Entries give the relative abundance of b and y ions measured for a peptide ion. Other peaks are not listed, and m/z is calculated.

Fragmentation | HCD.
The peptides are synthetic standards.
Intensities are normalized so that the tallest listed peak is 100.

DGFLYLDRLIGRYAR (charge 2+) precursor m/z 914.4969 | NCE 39
173.056	6	b2
175.119	87	y1
246.156	13	y2
320.124	100	b3
409.219	19	y3
424.759	32	y7^2
433.208	28	b4
502.809	53	y8^2
596.271	5	b5
622.342	6	y5
710.391	9	b12^2
827.441	48	b14^2
856.983	27	y14^2
980.484	12	b8
1206.652	6	b10

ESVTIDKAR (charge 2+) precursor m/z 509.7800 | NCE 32
175.119	12	y1
217.082	16	b2
246.156	7	y2
301.685	6	y5^2
316.150	2	b3
352.208	27	y6^2
374.251	31	y3
401.743	16	y7^2
417.198	5	b4
445.259	12	y8^2
489.278	66	y4
602.362	50	y5
703.410	100	y6
802.478	22	y7
889.510	5	y8

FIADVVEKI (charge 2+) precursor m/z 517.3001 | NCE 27
132.102	2	y1
260.197	13	y2
261.160	35	b2
294.192	1	y5^2
332.197	4	b3
389.239	9	y3
443.766	1	y8^2
447.224	4	b4
488.308	8	y4
546.292	3	b5
587.376	9	y5
645.361	1	b6
702.403	13	y6
773.440	100	y7
886.524	8	y8
902.498	1	b8

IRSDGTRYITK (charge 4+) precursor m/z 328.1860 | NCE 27
135.600	2	b2^2
147.113	20	y1
179.116	1	b3^2
236.629	3	b4^2
248.160	18	y2
270.192	9	b2
340.708	3	y5^2
347.517	1	y9^3
357.224	4	b3
361.245	2	y3
388.544	1	b10^3
391.232	7	y6^2
393.714	13	b7^2
399.551	100	y10^3
419.743	40	y7^2
472.251	4	b4
475.246	28	b8^2
477.256	9	y8^2
520.772	6	y9^2
524.308	3	y4
529.273	2	b5
531.788	3	b9^2
838.478	1	y7

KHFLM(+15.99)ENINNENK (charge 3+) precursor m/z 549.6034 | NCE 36
147.113	26	y1
261.156	64	y2
266.161	31	b2
390.198	14	y3
401.699	9	b6^2
413.230	23	b3
458.721	20	b7^2
504.241	33	y4
515.263	5	b8^2
526.314	24	b4
618.284	100	y5
673.349	15	b5
731.368	34	y6
802.392	17	b6
845.411	17	y7
916.435	32	b7
974.454	11	y8

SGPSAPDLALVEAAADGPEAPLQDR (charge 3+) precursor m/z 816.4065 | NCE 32
175.119	16	y1
242.114	3	b3
290.146	7	y2
314.674	7	y5^2
329.146	7	b4
350.193	3	y6^2
400.183	21	b5
418.204	7	y3
463.241	24	y8^2
491.751	6	y9^2
531.289	4	y4
628.341	100	y5
699.378	42	y6
725.346	5	b8
796.384	18	b9
828.421	10	y7
909.468	25	b10
925.474	52	y8
982.495	60	y9
1008.536	11	b11
1024.518	2	y20^2
1097.522	38	y10
1103.553	4	y22^2
1137.579	9	b12
1168.559	22	y11
1208.616	5	b13
1239.596	11	y12
1279.653	3	b14
1310.634	7	y13
1439.676	5	y14
1538.745	2	y15

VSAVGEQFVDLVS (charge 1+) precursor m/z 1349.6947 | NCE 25
258.145	3	b3
357.213	5	b4
543.277	12	b6
671.336	34	b7
679.366	2	y6
807.425	8	y7
818.404	77	b8
917.473	50	b9
993.489	2	y9
1032.500	76	b10
1092.557	5	y10
1145.584	100	b11
1163.594	2	y11
1244.652	55	b12

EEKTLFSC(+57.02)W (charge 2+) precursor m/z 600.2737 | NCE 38
205.097	100	y1
259.092	10	b2
365.128	95	y2
387.187	15	b3
452.160	6	y3
471.231	10	y7^2
488.235	24	b4
498.229	4	b8^2
601.319	17	b5
748.388	9	b6
835.420	4	b7
941.455	10	y7
995.450	3	b8

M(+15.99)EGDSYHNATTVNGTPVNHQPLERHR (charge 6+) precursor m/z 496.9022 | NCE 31
175.119	21	y1
277.085	10	b2
312.178	3	y2
396.211	9	y9^3
404.233	23	y6^2
418.648	3	b7^2
429.234	4	y10^3
461.585	100	y11^3
468.262	12	y7^2
475.669	5	b8^2
495.267	8	y12^3
511.188	17	b9^2
514.275	7	y13^3
536.792	17	y8^2
552.289	6	y14^3
561.711	8	b10^2
593.813	46	y9^2
643.347	23	y10^2
691.874	80	y11^2
770.908	6	y13^2
1021.368	4	b9